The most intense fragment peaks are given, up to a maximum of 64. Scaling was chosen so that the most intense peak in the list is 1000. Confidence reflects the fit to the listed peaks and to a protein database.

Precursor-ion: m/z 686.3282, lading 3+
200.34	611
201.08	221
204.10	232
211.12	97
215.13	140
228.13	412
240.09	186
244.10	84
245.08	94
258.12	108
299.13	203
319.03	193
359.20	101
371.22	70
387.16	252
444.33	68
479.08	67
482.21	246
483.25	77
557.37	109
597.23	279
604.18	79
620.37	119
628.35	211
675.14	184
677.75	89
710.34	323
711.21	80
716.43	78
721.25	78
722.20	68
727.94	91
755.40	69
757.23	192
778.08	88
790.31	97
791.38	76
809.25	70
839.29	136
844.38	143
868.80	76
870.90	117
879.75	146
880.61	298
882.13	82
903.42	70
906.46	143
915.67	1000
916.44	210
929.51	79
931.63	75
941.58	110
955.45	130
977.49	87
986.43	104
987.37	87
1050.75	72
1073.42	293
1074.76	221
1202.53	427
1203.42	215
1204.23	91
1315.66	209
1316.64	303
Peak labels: y(2) at 204.10, b(2)-NH3 at 211.12, b(2) at 228.13, b(3) at 299.13, y(3) at 319.03, y(4) at 482.21, y(4) M+1 at 483.25, y(5) at 597.23, y(6) at 710.34, y(6) M+1 at 711.21, y(13)-H2O 2+ at 778.08, y(7) at 839.29, y(14) 2+ at 844.38, y(15)-H2O 2+ at 870.90, y(15) 2+ at 879.75, y(16)-H2O 2+ at 906.46, y(16) 2+ at 915.67, y(8) at 986.43, y(9) at 1073.42, y(10) at 1202.53, y(10) M+1 at 1203.42, y(11) at 1315.66
Possible peptides:
1. NIAADEKIESFELDYDGK 99%
Mods: none
Elemental formula: C90H137N21O34
Monoisotopic mass: 2055.9637 Da
Mass error: -0.4 ppm
Matched intensity: 48%
Order not fixed by the main ion series: N1-I2, D5-K7, G17-K18

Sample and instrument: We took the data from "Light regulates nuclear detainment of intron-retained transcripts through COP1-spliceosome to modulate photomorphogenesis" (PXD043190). Organism of origin: Arabidopsis thaliana. Sample conditions: genotype: DCS5 overexpression (YFP tag); treatment: immunoprecipitation bait DCS5 (YFP tag). Digest: trypsin. How were the spectra acquired? On Orbitrap Fusion, using HCD. Fragment m/z values are accurate only to about 0.5.